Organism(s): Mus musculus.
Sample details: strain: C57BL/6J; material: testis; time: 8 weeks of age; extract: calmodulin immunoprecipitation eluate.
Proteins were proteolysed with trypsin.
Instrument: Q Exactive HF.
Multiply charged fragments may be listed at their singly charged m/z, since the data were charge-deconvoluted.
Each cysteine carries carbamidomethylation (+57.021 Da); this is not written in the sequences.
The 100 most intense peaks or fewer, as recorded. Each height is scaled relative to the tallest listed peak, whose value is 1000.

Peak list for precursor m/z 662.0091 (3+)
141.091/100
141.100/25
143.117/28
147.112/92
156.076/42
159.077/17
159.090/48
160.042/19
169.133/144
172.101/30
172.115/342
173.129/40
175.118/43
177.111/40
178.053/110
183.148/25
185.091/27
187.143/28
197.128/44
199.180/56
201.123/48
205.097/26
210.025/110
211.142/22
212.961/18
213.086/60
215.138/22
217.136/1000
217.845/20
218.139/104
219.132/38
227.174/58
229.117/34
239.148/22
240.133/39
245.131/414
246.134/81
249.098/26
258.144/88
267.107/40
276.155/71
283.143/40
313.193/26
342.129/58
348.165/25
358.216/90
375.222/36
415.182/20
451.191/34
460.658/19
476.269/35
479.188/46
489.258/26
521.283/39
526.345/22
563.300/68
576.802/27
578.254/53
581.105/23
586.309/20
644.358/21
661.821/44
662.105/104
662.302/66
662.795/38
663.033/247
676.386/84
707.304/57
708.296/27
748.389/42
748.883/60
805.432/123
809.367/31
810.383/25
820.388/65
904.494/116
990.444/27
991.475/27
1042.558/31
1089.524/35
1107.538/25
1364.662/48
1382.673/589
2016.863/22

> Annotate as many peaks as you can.
147.11 = y1 | 173.13 = internal LS-CO | 183.15 = internal LP-CO | 185.09 = internal PD-CO | 199.18 = internal II-CO | 201.12 = internal LS | 211.14 = internal LP | 213.09 = internal PD | 217.14 = a2 | 218.14 = a2 iso1 | 227.17 = internal II | 229.12 = internal VE | 245.13 = b2 | 246.13 = b2 iso1 | 249.10 = internal EH-H2O | 258.14 = y2-H2O | 267.11 = internal EH | 276.16 = y2 | 342.13 = internal PDE | 358.22 = b3 | 375.22 = y3 | 476.27 = y4 | 479.19 = internal PDEH | 489.26 = b4 | 521.28 = y9^2 | 563.30 = y5 | 576.80 = y10-H2O^2 | 578.25 = internal PDEHV | 676.39 = y6 | 748.39 = y13^2 | 805.43 = y7 | 904.49 = y8 | 1364.66 = y12-H2O | 1382.67 = y12

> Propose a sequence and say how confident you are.
MIIMLPDEHVELSTVEK (prob. 99%)